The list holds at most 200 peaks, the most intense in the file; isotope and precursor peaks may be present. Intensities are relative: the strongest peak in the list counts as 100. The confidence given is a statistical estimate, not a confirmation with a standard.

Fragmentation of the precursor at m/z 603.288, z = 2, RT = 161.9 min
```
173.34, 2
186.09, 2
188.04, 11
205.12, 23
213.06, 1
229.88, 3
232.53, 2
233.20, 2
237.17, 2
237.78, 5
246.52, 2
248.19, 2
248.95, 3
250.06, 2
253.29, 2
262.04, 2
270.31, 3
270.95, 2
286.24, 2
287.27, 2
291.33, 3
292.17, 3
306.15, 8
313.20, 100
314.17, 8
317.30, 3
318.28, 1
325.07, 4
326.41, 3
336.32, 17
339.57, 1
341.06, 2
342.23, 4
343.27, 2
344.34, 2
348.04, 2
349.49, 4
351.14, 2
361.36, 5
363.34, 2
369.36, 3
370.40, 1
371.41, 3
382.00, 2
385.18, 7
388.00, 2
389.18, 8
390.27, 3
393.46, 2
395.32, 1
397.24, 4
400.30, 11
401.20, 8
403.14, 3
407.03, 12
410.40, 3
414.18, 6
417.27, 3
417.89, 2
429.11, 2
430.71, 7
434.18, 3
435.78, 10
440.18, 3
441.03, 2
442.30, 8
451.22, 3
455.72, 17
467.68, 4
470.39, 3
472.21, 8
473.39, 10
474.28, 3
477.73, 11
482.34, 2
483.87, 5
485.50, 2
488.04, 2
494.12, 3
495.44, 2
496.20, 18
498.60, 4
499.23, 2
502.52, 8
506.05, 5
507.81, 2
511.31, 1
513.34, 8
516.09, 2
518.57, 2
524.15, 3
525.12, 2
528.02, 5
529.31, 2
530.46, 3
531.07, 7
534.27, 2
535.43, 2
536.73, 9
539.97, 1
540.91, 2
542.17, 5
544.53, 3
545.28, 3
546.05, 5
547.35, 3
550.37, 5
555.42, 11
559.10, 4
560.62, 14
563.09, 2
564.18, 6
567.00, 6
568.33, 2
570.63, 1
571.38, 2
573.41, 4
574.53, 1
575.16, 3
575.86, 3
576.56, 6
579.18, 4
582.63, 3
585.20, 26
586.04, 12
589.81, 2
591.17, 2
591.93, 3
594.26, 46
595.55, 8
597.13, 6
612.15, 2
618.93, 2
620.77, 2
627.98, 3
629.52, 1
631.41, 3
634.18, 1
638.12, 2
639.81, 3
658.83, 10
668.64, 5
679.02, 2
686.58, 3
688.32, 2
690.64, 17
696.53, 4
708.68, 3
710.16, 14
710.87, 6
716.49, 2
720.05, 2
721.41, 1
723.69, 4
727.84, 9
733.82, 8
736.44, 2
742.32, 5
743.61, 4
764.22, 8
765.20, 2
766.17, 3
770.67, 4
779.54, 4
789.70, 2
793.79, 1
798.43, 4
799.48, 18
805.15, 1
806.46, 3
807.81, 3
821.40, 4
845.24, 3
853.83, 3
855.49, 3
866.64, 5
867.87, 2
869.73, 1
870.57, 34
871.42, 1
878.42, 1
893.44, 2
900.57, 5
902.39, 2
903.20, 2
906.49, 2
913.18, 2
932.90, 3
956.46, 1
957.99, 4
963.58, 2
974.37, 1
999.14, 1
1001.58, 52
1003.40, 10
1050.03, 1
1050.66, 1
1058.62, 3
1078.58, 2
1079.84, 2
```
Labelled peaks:
205.12,y(1)
287.27,b(1)
336.32,y(2)
400.30,b(2)
496.20,y(3)
547.35,b(3)
594.26,prec-H2O++
870.57,b(5)
871.42,b(5) isotope
1001.58,b(6)
Best candidate: (+229.16)-GLFYC(+57.02)MW
Est. probability: 95%
Monoisotopic mass: 1204.5612 Da | Explained intensity: 20% | Bond coverage: 6 of 6 | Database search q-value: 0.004 | From protein: Nucleolar protein NOP52/RRP1 (PAPYR_3521, A0ABQ8UQA2) | Residues: 58-64 | Protein's organism: Paratrimastix pyriformis | Precursor neutral mass: 1204.561 Da | Termini: one end was not made by the enzyme

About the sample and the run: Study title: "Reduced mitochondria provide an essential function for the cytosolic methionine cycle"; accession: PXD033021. The biological source of the sample is Paratrimastix pyriformis. Sample conditions: material: cells; tmt channels: differential centrifugation subcellular fractions (LOPIT). Peptides were generated by digestion with trypsin. Instrument used: Orbitrap Fusion. Fragmentation used: CID. Fragment tolerance: 0.5 m/z.